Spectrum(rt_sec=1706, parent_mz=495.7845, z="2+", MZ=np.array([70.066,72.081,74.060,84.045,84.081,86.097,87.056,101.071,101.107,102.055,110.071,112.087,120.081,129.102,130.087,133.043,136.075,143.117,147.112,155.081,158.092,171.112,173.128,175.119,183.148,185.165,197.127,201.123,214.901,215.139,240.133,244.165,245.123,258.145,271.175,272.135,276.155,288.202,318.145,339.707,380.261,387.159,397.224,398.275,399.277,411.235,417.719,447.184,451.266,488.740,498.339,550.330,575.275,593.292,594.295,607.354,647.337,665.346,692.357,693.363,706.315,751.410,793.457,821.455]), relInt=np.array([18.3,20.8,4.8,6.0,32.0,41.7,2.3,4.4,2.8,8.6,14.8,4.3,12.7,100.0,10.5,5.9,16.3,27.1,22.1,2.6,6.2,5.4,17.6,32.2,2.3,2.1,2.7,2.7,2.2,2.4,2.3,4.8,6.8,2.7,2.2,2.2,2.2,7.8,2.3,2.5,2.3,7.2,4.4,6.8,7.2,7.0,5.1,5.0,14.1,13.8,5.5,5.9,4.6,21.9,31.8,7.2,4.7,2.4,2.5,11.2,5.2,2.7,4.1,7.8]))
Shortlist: {"GIKVPGYEK": 0.99}
Mods: none; Calculated monoisotopic mass: 989.5546 Da; Backbone bonds with an ion: 5 of 8; Stretches of unproven order: G1-I2, P5-Y7
Labelled peaks: immonium P 70.066; immonium V 72.081; immonium E-H2O 84.045; immonium K-NH3 84.081; immonium L/I 86.097; immonium K 101.107; immonium E 102.055; y(1)-H2O 129.102; y(1)-NH3 130.087; immonium Y 136.075; a(2) 143.117; y(1) 147.112; b(2) 171.112; y(2)-H2O 258.145; y(2) 276.155; internal PGY 318.145; b(4)-H2O 380.261; b(4) 398.275; internal PGYE 447.184; y(5)-H2O 575.275; y(5) 593.292; y(6) 692.357

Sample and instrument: The sample material stems from Nasonia vitripennis. enzyme=trypsin. Recorded on Q Exactive HF.